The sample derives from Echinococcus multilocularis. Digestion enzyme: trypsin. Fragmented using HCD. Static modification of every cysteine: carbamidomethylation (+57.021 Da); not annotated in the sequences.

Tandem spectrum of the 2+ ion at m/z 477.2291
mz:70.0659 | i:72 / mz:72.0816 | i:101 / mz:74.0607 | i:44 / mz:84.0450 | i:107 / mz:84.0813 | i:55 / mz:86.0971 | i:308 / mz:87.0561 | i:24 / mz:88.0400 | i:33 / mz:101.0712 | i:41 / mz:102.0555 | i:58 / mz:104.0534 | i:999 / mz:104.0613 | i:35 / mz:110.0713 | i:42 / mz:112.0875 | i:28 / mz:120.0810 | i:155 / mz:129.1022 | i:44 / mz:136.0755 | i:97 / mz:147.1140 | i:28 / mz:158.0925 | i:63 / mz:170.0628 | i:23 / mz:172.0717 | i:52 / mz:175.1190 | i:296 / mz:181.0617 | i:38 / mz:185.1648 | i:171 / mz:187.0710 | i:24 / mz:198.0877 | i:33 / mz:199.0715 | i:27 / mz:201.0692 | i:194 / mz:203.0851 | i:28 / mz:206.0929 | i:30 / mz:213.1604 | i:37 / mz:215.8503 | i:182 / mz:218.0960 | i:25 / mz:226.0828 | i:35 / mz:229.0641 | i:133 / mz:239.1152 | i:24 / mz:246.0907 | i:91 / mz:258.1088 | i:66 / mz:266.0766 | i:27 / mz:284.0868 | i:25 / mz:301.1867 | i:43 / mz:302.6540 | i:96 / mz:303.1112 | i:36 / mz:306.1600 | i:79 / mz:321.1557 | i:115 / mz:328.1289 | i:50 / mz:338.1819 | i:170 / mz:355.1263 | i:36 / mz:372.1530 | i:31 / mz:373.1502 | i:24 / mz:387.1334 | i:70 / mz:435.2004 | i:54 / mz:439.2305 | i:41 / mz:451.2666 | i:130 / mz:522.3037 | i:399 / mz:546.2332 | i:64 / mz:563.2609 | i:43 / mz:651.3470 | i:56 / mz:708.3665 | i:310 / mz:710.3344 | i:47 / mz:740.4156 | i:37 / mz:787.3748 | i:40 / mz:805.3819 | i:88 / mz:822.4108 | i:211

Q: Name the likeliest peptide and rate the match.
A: MNGEAIYR - 0.99

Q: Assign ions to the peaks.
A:
y1 175.1190
y2 338.1819
y3 451.2666
y4 522.3037
y5 651.3470
y6 708.3665
y7 822.4108
b2 246.0907
b3 303.1112
y1-NH3 158.0925
y2-NH3 321.1557
y7-NH3 805.3819
b2-NH3 229.0641
a2 218.0960
internal NG 172.0717
internal GE 187.0710
internal GEA 258.1088
internal NGEA 372.1530
immonium E-H2O 84.0450
immonium L/I 86.0971
immonium N 87.0561
immonium E 102.0555
immonium M 104.0534
immonium R-NH3 112.0875
immonium Y 136.0755

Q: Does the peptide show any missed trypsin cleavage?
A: Missed cleavages: none.

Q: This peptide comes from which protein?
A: alpha-L-fucosidase (A0A068Y6A2), residues 355 to 362.